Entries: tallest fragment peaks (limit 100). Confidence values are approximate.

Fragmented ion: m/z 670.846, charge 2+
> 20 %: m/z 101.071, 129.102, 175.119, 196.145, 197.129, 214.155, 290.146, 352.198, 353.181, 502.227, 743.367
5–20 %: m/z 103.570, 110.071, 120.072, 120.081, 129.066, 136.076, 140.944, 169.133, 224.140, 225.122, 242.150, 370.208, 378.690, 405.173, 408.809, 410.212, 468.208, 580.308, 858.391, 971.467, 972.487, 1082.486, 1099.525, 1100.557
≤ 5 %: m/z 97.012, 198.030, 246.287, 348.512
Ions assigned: 101.071 is a1; 129.066 is int. AG; 175.119 is y1; 214.155 is a2; 224.140 is b2-18; 225.122 is b2-17; 242.150 is b2; 290.146 is y2; 352.198 is b3-18; 353.181 is b3-17; 370.208 is b3; 405.173 is y3; 502.227 is y4; 580.308 is b5-18; 743.367 is y7; 858.391 is y8; 971.467 is y9; 1099.525 is y10
Match: QIQLDAGIPN(+0.98)DR [99%]
Modifications: deamidation on N10 | Elemental formula: C56H93N17O21 | Calculated mass: 1339.6732 Da | Explained intensity: 70% | Backbone bonds with an ion: 8 of 11 | Stretches of unproven order: Q1-I2, A6-I8

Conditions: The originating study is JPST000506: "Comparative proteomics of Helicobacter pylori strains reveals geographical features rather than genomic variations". Sample details: organism: Helicobacter pylori. Protein digestion was performed with trypsin.